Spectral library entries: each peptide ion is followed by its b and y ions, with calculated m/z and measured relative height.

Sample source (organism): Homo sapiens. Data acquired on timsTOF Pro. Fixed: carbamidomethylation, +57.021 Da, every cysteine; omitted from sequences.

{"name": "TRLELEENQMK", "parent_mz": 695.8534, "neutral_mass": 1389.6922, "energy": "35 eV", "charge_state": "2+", "MZ": [258.156,278.153,371.240,500.283,520.255,613.367,649.297,742.409,778.340,871.452,891.424,985.495,1113.553,1133.551,1244.594], "i": [8315,1326,1205,7592,8915,6987,3493,9999,2771,4577,5663,4577,7109,8554,6386], "ann": ["b2","y2","b3","b4","y4","b5","y5","b6","y6","b7","y7","b8","b9","y9","b10"]}

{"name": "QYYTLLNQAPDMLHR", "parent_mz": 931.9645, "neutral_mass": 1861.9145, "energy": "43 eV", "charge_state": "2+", "MZ": [292.129,425.262,455.193,556.240,556.302,669.324,671.329,768.382,839.419,896.451,967.478,1081.521,1194.605], "i": [4355,9999,6635,4355,4355,1089,2079,7128,4455,4060,2178,2079,990], "ann": ["b2","y3","b3","b4","y4","b5","y5","y6","y7","b7","y8","y9","y10"]}

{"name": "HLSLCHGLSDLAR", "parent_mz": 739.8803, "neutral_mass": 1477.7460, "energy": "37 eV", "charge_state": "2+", "MZ": [246.156,251.150,359.240,451.266,474.267,561.299,611.297,674.383,731.405,748.356,805.377,868.464,918.461,1028.494,1120.520,1228.610,1233.604,1304.642], "i": [5317,9999,4682,8988,5571,5444,7592,1266,5063,2785,3672,3164,1518,9491,4682,4177,1393,1266], "ann": ["y2","b2","y3","b4","y4","y5","b5","y6","y7","b6","b7","y8","b8","y9","b10","y11","b11","b12"]}

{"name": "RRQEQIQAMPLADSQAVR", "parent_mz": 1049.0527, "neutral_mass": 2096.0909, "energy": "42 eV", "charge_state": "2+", "MZ": [441.268,560.315,570.311,675.342,811.453,939.512,956.516,1527.795,1537.790], "i": [9330,9774,2221,7553,9999,2666,2221,9330,2221], "ann": ["b3","y5","b4","y6","b6","b7","y9","y14","b13"]}

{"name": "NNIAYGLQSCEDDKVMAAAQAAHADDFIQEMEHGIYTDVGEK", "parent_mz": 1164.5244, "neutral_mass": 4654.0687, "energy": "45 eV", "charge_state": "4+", "MZ": [333.177,342.177,413.214,432.245,559.777,576.278,689.819,746.383,811.383,874.442,955.425,981.489,1063.473,1161.528,1167.521,1510.679], "i": [6865,3432,4328,6118,3283,4030,9999,4924,3283,1493,3730,3581,5820,5820,1493,7016], "ann": ["y3","b3","b4","y4","y10++","b5","y12++","b7","y7","b8","b17++","y9","y18++","b22++","y20++","b28++"]}

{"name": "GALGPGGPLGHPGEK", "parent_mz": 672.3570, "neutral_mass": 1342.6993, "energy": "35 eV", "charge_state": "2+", "MZ": [242.150,276.155,453.246,607.320,737.394,891.468,1102.564], "i": [6484,3750,6874,3672,3828,9999,2812], "ann": ["b3","y2","b6","b8","y7","y9","y12"]}

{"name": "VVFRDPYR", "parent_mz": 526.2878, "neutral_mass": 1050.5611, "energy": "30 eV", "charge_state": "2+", "MZ": [338.182,435.235,502.314,550.262,617.341,706.363,714.393,853.432,877.457], "i": [1178,9999,1096,1398,6547,657,931,657,1260], "ann": ["y2","y3","b4","y4","b5","y5","b6","y6","b7"]}

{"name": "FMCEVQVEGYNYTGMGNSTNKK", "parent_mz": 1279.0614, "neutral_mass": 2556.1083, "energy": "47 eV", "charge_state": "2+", "MZ": [490.298,568.189,667.258,748.395,795.316,894.385,936.457,1663.738], "i": [8036,9999,5883,8036,4509,5097,5488,2157], "ann": ["y4","b4","b5","y7","b6","b7","y9","y15"]}

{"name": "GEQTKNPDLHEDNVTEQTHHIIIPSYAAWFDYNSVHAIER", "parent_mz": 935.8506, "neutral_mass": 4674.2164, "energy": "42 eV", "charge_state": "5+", "MZ": [488.283,544.273,544.778,602.291,625.342,682.807,724.410,768.865,811.442,839.887,870.395,1013.476,1070.018,1087.491,1088.548,1126.560,1156.020,1325.646], "i": [3125,4480,7084,2396,4687,5000,3957,6459,4062,1250,5624,9999,2707,5312,1042,3332,3750,2396], "ann": ["y4","b5","y9++","y10++","y5","b12++","y6","y12++","y7","b15++","b8","y17++","y18++","b19++","y9","y19++","b20++","b23++"]}

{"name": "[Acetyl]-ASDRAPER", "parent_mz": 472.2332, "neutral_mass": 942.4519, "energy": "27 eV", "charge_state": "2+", "MZ": [304.162,401.214,472.215,472.251,543.252,640.305,769.348], "i": [1362,9999,1604,1672,2120,1982,2241], "ann": ["y2","y3","b4","y4","b5","b6","b7"]}

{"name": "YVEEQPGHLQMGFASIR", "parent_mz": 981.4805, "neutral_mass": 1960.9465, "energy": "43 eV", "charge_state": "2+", "MZ": [263.139,375.235,392.182,446.272,521.224,593.341,649.283,650.362,781.403,909.461,940.416,1022.545,1053.500,1181.559,1216.625,1312.599,1313.678,1441.737], "i": [8461,4807,2307,9228,8651,9999,4807,7690,6923,8847,2500,5000,7114,3845,8651,1922,7690,5000], "ann": ["b2","y3","b3","y4","b4","y5","b5","y6","y7","y8","b8","y9","b9","b10","y11","b11","y12","y13"]}

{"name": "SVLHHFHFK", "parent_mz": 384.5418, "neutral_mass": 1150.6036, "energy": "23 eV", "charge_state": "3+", "MZ": [294.181,358.187,426.717,431.240,483.259,532.793,574.310,578.309,715.367], "i": [5102,9389,9999,4592,4794,9491,3061,4489,4794], "ann": ["y2","y5++","y6++","y3","y7++","y8++","b5","y4","y5"]}